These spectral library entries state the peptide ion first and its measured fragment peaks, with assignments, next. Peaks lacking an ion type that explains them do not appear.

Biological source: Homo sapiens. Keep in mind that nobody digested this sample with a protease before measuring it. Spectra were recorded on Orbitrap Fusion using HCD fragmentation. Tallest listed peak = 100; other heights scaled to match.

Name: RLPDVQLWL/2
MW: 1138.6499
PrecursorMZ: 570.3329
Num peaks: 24
84.0442 5 immonium Q-NH3
86.0962 29 immonium L/I
101.0707 5 immonium Q
132.1017 6 y1
159.0915 76 immonium W
213.0868 2 PD internal
242.1977 3 a2
270.1924 5 b2
300.1707 5 y2-H2O
318.1811 27 y2
355.2034 4 b6(2+)
411.7455 11 b7(2+)
431.2654 3 y3
465.2458 3 b4-NH3
482.2722 35 b4
504.7850 55 b8(2+)
561.3265 6 precursor-H2O(2+)
581.3408 15 b5
681.4037 9 a6
709.3989 47 b6
794.4876 42 a7
822.4825 100 b7
980.5654 3 a8
1008.5607 11 b8
Match probability: 99%

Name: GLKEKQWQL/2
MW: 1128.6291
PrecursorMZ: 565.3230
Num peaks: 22
84.0443 18 immonium E-H2O
84.0806 75 immonium K-NH3
86.0963 75 immonium L/I
101.0708 16 immonium Q
132.1018 9 y1
143.1178 100 a2
159.0916 51 immonium W
171.1127 16 b2
242.1500 19 y2-H2O
243.1340 14 y2-NH3
315.1454 10 QW internal
410.2399 9 b4-H2O
428.2504 15 b4
480.2708 18 y7(2+)
499.7739 21 b8(2+)
556.8106 12 precursor-NH3(2+)
666.3931 10 b6-H2O
684.4028 13 b6
702.3919 9 y5
831.4337 16 y6
870.4820 14 b7
959.5322 19 y7
Match probability: 99%